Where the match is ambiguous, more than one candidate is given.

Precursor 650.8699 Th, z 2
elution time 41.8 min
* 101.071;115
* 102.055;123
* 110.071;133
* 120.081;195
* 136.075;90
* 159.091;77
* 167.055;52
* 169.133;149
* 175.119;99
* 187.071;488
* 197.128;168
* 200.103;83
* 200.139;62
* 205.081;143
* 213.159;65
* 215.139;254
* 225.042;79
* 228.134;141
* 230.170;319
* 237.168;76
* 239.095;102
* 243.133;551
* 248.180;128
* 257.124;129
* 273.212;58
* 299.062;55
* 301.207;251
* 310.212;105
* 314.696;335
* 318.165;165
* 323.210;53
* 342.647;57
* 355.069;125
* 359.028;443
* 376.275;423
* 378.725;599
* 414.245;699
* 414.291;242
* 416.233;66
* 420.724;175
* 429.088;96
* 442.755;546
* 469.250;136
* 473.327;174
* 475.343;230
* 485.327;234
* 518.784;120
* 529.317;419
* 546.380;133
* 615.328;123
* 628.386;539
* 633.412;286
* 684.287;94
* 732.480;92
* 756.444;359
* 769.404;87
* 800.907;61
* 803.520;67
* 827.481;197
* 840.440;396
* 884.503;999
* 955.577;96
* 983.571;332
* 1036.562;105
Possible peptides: {"[TMT6plex]-DALVQAGVLEG": "98%"}
Modifications: a TMT 6/10/11-plex tag on the N-terminus
Monoisotopic mass: 1299.7237 Da
Precursor mass error: +1.2 ppm
Cleavages seen: 8 of 10
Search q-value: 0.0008
Precursor neutral mass: 1299.725 Da
Assigned peaks: b_7 at 884.503, b_4 at 628.386, y_2-H2O at 187.071, b_3 at 529.317, b_5 at 756.444, b_8 at 983.571, whole tag at 230.170, b_6 at 827.481, y_3 at 318.165, y_2 at 205.081, int(AGV) at 228.134, int(QAG) at 257.124, imm(E) at 102.055, imm(Q) at 101.071, a_8 at 955.577, b_2 at 416.233
Apparently also in the isolation window: [TMT6plex]-QADAPGAPVLAVSAVK[TMT6plex], charge 3, m/z 651.39; its peaks: y_1 at 376.275, y_2 at 475.343, y_3 at 546.380, b_4 at 615.328, y_4 at 633.412, y_5 at 732.480, b_6 at 769.404, y_6 at 803.520, b_7 at 840.440, b_9 at 1036.562

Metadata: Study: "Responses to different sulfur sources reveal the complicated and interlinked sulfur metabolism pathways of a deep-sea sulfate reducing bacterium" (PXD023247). The sample derives from Oceanidesulfovibrio marinus. Sample conditions: run type: fraction series; strain: CS1; material: cells. Proteolytic enzyme: trypsin. Precursors were fragmented using HCD; instrument: Q Exactive Plus.